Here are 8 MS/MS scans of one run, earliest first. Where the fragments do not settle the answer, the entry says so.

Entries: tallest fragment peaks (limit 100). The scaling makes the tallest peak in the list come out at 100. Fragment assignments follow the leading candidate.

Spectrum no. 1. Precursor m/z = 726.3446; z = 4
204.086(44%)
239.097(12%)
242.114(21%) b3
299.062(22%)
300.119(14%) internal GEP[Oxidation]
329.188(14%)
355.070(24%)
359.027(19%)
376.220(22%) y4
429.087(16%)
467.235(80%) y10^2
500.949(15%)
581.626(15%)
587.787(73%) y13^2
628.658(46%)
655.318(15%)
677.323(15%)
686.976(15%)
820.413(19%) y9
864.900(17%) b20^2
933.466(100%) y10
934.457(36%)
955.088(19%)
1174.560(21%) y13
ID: GPSGPQGPGGPP[Oxidation]GPKGNSGEP[Oxidation]GAP[Oxidation]GSKGDTGAK 0.20 / GPSGPQGP[Oxidation]GGPPGPKGNSGEP[Oxidation]GAP[Oxidation]GSKGDTGAK 0.15

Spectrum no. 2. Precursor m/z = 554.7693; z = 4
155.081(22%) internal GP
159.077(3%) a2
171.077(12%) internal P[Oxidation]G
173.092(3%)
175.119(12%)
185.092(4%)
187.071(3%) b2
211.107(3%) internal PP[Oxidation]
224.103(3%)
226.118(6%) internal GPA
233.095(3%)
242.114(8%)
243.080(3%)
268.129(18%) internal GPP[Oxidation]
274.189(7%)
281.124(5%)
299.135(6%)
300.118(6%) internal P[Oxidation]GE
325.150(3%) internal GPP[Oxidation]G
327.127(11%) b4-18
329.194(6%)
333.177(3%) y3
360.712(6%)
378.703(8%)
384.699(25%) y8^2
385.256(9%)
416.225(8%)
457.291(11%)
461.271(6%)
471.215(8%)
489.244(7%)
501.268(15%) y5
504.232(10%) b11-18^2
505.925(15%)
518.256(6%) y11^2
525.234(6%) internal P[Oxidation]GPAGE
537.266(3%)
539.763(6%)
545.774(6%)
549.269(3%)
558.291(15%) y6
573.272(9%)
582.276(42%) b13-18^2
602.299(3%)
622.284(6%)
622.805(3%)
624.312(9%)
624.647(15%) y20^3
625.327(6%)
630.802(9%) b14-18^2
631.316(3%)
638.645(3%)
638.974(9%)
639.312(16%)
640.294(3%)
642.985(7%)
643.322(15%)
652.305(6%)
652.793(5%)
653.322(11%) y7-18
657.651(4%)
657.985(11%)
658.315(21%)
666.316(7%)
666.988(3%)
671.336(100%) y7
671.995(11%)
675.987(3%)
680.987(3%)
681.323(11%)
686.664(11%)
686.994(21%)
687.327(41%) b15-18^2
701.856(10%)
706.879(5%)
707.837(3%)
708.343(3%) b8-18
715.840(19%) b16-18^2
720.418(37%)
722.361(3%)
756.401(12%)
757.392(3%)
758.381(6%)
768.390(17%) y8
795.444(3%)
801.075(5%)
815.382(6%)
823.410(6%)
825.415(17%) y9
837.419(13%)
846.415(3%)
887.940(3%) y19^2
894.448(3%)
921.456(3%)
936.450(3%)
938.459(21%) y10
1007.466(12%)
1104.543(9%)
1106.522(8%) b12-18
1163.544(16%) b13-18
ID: GETGPAGRP[Oxidation]GEVGPP[Oxidation]GPP[Oxidation]GPAGEK 0.35

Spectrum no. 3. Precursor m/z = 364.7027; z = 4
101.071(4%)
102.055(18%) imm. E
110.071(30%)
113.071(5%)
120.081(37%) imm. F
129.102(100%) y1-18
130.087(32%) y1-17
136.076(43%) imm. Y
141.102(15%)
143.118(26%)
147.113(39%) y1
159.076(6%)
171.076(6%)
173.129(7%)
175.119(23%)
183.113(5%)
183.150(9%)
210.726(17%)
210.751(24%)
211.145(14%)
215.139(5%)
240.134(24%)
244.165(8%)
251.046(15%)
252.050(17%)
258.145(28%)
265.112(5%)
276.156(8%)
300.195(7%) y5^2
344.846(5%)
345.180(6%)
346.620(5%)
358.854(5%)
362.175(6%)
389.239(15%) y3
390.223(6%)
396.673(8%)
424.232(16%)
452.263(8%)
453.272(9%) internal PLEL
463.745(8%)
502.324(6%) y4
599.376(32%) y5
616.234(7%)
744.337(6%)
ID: KC[Carbamidomethyl]YEKFPLELK selected as M+1 0.55

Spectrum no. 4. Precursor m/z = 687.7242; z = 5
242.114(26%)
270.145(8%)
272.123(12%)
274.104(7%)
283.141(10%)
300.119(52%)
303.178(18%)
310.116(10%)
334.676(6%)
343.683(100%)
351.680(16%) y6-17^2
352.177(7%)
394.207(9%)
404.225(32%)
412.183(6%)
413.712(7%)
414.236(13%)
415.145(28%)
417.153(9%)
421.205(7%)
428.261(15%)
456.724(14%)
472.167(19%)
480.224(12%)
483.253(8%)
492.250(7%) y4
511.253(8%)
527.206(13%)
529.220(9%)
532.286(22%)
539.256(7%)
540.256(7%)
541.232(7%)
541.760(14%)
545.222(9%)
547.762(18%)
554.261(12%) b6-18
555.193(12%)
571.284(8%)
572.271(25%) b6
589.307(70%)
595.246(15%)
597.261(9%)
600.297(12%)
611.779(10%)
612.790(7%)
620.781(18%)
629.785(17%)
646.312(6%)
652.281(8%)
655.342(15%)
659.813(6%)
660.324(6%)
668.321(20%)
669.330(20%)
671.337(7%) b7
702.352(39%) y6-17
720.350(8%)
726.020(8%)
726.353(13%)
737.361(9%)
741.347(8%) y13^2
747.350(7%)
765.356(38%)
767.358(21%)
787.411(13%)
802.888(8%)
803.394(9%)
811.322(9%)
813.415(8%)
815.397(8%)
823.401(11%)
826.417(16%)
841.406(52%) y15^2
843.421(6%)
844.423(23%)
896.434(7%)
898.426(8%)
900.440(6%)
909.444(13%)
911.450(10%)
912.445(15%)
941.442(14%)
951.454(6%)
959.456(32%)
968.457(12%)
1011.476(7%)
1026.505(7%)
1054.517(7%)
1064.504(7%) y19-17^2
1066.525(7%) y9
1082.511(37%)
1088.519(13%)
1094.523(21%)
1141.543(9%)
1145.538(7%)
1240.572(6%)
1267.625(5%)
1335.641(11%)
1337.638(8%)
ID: ALDASNVYENIVNYVSEANETAEFALNTTDR selected as M+1 0.10 / ALDASNVYENIVNYVSEANETAEFALN[Deamidated]TTDR 0.05 / ALDASNVYENIVN[Deamidated]YVSEANETAEFALNTTDR 0.05 / ALDASNVYENIVNYVSEANETAEFALNTTDR[Deamidated] 0.05

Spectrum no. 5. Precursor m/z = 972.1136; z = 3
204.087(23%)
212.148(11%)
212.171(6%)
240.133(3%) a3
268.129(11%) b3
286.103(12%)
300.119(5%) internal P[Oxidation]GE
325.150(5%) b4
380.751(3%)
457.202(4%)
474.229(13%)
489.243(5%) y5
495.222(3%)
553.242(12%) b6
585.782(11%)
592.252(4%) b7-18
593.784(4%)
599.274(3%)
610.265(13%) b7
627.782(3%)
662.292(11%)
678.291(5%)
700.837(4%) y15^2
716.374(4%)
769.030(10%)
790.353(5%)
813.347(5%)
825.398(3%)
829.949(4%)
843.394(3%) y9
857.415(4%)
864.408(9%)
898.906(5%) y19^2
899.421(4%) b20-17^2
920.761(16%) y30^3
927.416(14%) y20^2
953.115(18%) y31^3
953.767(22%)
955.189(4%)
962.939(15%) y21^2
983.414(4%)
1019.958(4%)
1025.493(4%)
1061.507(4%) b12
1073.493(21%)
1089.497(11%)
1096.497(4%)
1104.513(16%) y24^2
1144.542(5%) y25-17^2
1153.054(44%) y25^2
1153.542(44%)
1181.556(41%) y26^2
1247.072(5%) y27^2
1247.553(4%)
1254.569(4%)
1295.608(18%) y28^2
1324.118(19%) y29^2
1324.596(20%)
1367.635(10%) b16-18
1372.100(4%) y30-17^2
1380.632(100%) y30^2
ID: GPP[Oxidation]GPMGPP[Oxidation]GLAGPP[Oxidation]GESGREGAPGAEGSP[Oxidation]GR 0.35

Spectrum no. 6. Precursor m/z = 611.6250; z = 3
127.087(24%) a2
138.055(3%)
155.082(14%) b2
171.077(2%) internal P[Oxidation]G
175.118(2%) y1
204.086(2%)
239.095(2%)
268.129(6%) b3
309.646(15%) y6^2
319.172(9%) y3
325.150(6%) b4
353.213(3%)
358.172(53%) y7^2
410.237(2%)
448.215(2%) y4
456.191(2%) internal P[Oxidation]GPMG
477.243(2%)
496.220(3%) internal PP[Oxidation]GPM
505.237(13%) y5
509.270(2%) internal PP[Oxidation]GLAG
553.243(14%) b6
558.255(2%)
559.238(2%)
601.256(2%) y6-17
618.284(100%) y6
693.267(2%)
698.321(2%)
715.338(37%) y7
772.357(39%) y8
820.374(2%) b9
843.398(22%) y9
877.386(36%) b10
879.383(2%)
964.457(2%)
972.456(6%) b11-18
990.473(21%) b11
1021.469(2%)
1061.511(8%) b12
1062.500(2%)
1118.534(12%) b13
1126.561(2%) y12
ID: GPP[Oxidation]GPMGPP[Oxidation]GLAGPP[Oxidation]GESGR 0.70

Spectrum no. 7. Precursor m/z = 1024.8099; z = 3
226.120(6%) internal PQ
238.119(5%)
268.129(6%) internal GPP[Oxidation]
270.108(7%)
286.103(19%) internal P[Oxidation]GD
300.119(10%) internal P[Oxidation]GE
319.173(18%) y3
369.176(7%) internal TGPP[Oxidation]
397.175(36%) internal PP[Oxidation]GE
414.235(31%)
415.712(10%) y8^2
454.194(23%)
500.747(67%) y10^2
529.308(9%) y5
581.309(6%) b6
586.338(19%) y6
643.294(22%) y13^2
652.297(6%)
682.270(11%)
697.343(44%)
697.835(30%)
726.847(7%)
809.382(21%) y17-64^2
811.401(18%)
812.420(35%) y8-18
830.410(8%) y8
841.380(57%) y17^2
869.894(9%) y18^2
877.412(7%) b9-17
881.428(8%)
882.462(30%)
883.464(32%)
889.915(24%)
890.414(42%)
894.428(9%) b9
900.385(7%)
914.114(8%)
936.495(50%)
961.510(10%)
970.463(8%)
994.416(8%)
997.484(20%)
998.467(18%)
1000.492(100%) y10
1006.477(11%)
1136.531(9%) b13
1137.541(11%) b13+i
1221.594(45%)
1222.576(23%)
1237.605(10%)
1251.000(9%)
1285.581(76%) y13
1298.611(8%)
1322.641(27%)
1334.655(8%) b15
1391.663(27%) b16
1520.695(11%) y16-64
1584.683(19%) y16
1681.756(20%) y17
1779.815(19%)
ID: GPQGLQGQQGGAGPTGPP[Oxidation]GEP[Oxidation]GDP[Oxidation]GPM[Oxidation]GPIGSR 0.25 / GPQGLQGQQGGAGPTGPP[Oxidation]GEP[Oxidation]GDP[Oxidation]GP[Oxidation]MGPIGSR 0.15

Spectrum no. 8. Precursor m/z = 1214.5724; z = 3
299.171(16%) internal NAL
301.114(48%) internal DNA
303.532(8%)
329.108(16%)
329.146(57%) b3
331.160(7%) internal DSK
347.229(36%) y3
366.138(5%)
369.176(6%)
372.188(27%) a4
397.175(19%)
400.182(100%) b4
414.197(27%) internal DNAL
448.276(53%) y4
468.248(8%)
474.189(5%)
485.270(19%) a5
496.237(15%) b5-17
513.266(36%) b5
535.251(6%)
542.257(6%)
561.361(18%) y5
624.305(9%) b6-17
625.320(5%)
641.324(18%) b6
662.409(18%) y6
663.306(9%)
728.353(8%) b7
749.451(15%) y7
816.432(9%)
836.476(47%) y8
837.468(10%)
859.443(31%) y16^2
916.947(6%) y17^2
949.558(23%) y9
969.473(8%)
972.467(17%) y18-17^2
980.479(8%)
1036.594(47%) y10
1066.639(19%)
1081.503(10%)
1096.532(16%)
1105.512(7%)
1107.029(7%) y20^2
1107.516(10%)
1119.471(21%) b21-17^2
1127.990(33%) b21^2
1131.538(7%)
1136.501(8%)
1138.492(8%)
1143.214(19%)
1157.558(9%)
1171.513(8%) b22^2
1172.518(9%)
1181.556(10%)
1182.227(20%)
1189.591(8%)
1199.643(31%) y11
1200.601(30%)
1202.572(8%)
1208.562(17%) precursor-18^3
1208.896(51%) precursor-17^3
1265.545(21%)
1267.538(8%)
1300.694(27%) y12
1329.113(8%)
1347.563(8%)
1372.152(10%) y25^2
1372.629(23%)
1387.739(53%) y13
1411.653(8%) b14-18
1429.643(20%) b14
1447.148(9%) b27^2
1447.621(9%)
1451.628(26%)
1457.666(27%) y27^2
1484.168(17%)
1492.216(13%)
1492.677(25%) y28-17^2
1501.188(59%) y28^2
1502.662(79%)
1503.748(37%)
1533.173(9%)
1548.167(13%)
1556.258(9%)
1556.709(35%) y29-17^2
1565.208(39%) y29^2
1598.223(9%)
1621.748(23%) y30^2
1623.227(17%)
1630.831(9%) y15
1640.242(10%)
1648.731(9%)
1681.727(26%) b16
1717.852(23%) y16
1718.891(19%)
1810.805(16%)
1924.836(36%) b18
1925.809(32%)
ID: VDNALQSGNSQESVTEQDSKDSTYSLSSTLTLSK with a sodium ion in place of a proton (+21.982 Da) (unlocalised) 0.90

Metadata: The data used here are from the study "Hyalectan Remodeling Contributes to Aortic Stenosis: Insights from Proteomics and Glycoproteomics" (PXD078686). Sampled organism(s): Homo sapiens. The sample: material: aortic valve leaflet; extract: 4 M guanidine hydrochloride extract (core matrisome), deglycosylated. Proteins were proteolysed with trypsin. Spectra were acquired by HCD fragmentation; the instrument was Q Exactive HF.